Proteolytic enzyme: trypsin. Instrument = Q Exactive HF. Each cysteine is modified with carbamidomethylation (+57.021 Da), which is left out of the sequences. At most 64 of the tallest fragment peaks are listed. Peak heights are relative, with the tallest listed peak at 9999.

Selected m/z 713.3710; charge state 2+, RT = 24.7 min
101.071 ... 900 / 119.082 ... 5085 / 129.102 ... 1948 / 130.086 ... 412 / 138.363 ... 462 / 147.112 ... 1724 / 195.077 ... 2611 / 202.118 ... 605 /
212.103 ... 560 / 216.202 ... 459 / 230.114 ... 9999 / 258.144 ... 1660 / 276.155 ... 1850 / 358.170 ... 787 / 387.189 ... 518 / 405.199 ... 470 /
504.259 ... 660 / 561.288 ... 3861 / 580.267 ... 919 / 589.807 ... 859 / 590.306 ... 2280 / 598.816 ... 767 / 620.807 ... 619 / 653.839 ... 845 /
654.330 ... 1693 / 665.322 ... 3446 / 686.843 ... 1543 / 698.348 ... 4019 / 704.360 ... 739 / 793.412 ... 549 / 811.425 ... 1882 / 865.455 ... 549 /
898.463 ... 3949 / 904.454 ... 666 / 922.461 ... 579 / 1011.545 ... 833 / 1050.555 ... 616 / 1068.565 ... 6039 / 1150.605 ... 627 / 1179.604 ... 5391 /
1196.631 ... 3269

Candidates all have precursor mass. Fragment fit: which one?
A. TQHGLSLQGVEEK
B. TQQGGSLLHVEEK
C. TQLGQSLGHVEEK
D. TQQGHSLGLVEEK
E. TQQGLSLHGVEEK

Answer E: TQQGLSLHGVEEK.

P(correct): 99%
Marked peaks:
m/z 230.114: b_2
m/z 1068.565: y_10
m/z 1179.604: y_11-NH3
m/z 698.348: y_6
m/z 898.463: y_8
m/z 561.288: y_5
m/z 1196.631: y_11
m/z 590.306: y_11-NH3++
m/z 129.102: y_1-H2O
m/z 811.425: y_7
m/z 276.155: y_2
m/z 147.112: y_1
m/z 654.330: y_12-NH3++
m/z 258.144: y_2-H2O
m/z 101.071: immonium Q
m/z 589.807: y_11-H2O++
m/z 653.839: y_12-H2O++
m/z 1011.545: y_9
m/z 358.170: b_3
m/z 598.816: y_11++
m/z 704.360: p-H2O++
m/z 904.454: b_9-H2O
m/z 504.259: y_4
m/z 1150.605: b_11
m/z 1050.555: y_10-H2O
m/z 202.118: a_2
m/z 922.461: b_9
m/z 212.103: b_2-H2O
m/z 793.412: y_7-H2O
m/z 865.455: b_8
m/z 387.189: y_3-H2O
m/z 405.199: y_3
m/z 130.086: y_1-NH3